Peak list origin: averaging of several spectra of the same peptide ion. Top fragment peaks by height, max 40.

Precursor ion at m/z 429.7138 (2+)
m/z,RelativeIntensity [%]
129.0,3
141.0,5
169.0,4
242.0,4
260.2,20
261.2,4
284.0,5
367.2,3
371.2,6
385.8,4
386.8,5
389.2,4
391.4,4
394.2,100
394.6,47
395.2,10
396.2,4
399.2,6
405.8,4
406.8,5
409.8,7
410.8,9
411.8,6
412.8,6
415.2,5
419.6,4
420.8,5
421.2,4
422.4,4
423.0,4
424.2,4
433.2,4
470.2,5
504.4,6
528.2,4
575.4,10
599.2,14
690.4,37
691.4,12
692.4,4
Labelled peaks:
y2 +IK 260.2
y3 +E 389.2
y4 +D 504.4
y5 +A 575.4
y6 +D 690.4
y7++ +P 394.2
b2 +AP 169.0
b3 +D 284.0
b5 +AD 470.2
b6 +E 599.2
y3-H2O 371.2
a2 141.0
y6 13C 691.4
Interpretation: APDADEIK, 99%
Modified residues: none | Intensity explained: 57%

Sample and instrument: The sample under study is from Danio rerio. Fragmentation method: CID. Fragments were measured at unit resolution, so match them within 0.5 m/z.